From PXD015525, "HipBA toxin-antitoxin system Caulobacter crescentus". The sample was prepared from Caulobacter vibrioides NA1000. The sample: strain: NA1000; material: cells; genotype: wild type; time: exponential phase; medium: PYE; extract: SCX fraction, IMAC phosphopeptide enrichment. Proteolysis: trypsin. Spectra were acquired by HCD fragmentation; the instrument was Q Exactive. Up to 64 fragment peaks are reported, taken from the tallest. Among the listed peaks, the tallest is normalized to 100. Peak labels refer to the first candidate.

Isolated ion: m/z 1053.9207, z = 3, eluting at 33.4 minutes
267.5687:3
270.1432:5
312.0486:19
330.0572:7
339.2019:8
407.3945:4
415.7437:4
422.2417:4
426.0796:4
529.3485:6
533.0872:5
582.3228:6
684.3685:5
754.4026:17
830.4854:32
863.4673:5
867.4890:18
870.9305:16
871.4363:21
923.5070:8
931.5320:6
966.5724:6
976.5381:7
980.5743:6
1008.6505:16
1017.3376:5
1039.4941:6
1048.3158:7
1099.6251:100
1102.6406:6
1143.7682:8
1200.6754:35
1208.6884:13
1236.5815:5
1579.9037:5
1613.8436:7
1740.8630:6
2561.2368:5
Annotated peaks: 270.1432 -> internal-TPA | 339.2019 -> internal-PIQ | 415.7437 -> y8++ | 529.3485 -> y5 | 582.3228 -> internal-PQTAAI | 754.4026 -> b8 | 830.4854 -> y8 | 867.4890 -> b9 | 931.5320 -> y9 | 976.5381 -> y20++ | 980.5743 -> b10 | 1099.6251 -> y11 | 1200.6754 -> y12 | 1208.6884 -> b12 | 1613.8436 -> y17
Best candidate: AITPQTAAILVEPIQGEGGLTPATPGFLAGLR - probable, 90%
Modifications: none
Molecular formula: C143H235N37O43
Bond coverage: 10 of 31
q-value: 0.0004
Species: Caulobacter vibrioides
Neutral mass: 3158.740 Da